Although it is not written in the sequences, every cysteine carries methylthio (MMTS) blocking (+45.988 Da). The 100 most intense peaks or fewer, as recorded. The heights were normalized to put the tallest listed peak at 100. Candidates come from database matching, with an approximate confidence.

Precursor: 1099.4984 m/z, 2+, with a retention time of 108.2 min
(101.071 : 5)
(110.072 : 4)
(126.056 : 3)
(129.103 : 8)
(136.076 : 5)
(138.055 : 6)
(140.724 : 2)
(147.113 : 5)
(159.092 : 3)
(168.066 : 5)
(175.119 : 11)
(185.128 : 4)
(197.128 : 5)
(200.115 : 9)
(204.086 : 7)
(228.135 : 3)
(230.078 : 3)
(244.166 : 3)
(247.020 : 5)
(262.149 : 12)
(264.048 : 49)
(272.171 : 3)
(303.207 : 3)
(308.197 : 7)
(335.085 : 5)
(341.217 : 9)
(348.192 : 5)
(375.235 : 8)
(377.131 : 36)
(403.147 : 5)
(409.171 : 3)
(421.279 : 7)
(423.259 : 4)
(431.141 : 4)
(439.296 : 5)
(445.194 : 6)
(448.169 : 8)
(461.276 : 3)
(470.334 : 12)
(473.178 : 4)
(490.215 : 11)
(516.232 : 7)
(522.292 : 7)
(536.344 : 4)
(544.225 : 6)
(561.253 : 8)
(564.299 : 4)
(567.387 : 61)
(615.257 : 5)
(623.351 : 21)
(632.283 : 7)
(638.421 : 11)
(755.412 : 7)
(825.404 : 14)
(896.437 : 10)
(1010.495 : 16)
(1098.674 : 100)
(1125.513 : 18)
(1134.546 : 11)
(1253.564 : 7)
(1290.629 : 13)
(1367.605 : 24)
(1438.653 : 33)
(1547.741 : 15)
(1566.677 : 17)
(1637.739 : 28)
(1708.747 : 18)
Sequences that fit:
#1 CNLLAAQANQDNASDTFISR	confident
Molecular formula: C89H144N28O33S2 | Theoretical neutral mass: 2196.9892 Da | Precursor mass error: -3.2 ppm | Share of listed intensity explained: 47% | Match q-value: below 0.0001 | Precursor neutral mass: 2196.982 Da
Annotation:
175.119: y1
262.149: y2
375.235: y3
522.292: y4
623.351: y5
825.404: y7
896.437: y8
1010.495: y9
1125.513: y10
1253.564: y11
1367.605: y12
1438.653: y13
1637.739: y15
264.048: b2
377.131: b3
490.215: b4
561.253: b5
632.283: b6
247.020: b2-NH3
544.225: b5-NH3
615.257: b6-NH3
185.128: internal LA
228.135: internal NL
230.078: internal DN
341.217: internal NLL
348.192: internal FIS
101.071: imm(Q)

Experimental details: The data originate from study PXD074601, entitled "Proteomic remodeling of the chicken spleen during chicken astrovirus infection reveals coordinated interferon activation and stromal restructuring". Derived from Gallus gallus. Sample details: strain: specific-pathogen-free White Leghorn; material: spleen; time: 4 days post-infection. For digestion, trypsin was used. For these measurements the instrument was Q Exactive.